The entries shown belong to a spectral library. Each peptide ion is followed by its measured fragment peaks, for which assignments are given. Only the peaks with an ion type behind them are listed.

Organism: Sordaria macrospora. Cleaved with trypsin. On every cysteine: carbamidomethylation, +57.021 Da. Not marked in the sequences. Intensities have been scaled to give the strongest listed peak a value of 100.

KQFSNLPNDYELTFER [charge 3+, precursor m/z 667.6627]
175.119	22	y1
202.082	7	internal SN
212.103	21	internal PN
215.138	2	internal LT
239.150	4	b2-H2O
240.134	3	b2-NH3
249.123	3	internal TF
257.161	4	b2
265.119	3	internal YE-CO
287.134	5	y2-NH3
293.112	6	internal YE
304.161	8	y2
327.130	53	internal PND
349.149	5	internal FSN
404.228	6	b3
440.216	3	internal LPND
451.230	30	y3
462.234	3	internal FSNL
490.195	3	internal PNDY
552.277	80	y4
588.273	14	b5-NH3
605.300	15	b5
619.233	6	internal PNDYE
665.361	100	y5
690.389	9	a6
700.373	6	b6-H2O
701.363	32	b6-NH3
718.387	70	b6
776.397	14	y6-H2O
794.404	90	y6
957.467	44	y7
1044.520	15	b9
1055.474	2	y8-NH3
1072.498	24	y8
1169.515	3	y9-NH3
1186.539	36	y9
1265.575	5	y10-H2O
1266.560	6	y10-NH3
1283.588	35	y10
ID confidence: 0.99

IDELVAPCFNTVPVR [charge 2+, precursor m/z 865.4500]
120.079	3	F immonium
175.119	5	y1
185.165	2	internal LV-CO
201.123	2	a2
213.159	3	internal LV
215.138	3	internal EL-CO
229.118	10	b2
243.133	5	internal EL
245.076	7	internal DE
340.152	1	b3-H2O
358.161	32	b3
371.240	12	y3
443.247	3	a4
457.229	11	internal DELV
470.304	2	y4
471.244	10	b4
545.280	4	y9++
580.795	2	y10++
685.398	2	y6
832.454	3	y7
992.489	4	y8
1072.510	1	y9-NH3
1089.549	100	y9
1143.548	1	y10-NH3
1160.587	61	y10
1259.660	22	y11
1372.720	2	y12
ID confidence: 0.99